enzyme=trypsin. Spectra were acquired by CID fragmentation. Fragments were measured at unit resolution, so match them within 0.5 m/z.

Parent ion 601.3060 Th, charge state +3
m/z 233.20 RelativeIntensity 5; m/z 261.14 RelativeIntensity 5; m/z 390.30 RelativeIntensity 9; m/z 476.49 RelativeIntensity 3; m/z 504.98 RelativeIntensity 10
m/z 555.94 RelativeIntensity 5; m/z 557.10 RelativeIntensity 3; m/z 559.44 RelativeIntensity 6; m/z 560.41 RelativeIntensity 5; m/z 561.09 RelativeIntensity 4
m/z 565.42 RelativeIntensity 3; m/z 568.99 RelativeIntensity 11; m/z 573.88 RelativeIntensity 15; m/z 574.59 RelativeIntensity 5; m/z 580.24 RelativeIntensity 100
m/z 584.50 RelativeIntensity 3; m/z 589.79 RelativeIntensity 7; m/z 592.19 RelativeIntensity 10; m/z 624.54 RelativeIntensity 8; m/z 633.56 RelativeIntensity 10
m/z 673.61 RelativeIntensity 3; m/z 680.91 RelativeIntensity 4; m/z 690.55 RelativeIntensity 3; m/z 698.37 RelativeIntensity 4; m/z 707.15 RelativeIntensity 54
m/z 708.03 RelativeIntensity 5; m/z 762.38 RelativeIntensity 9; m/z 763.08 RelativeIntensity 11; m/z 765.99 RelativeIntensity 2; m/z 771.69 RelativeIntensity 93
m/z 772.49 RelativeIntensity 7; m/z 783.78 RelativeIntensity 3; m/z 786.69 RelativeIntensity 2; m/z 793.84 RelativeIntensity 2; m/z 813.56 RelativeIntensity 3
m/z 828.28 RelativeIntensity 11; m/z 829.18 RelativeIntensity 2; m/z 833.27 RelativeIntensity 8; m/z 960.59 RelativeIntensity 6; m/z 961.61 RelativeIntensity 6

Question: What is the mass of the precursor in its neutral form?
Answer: 1800.896 Da, from (m/z − 1.00728) × 3.

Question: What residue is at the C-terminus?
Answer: Lysine, written K.

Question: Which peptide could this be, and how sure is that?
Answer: M(+15.99)LEFEQGFNHLATLK(+8.01)
Confidence: 99%

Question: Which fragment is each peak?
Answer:
- a2, 233.20
- b2, 261.14
- b3, 390.30
- y8(2+), 476.49
- y9(2+), 504.98
- y10(2+), 568.99
- y11(2+), 633.56
- y6, 690.55
- y12(2+), 707.15
- y13-H2O(2+), 762.38
- y13(2+), 771.69
- y14(2+), 828.28
- b7-H2O, 833.27

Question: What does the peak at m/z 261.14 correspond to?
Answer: That peak, m/z 261.14, is b2: the first 2 residues (ML), charge 1+.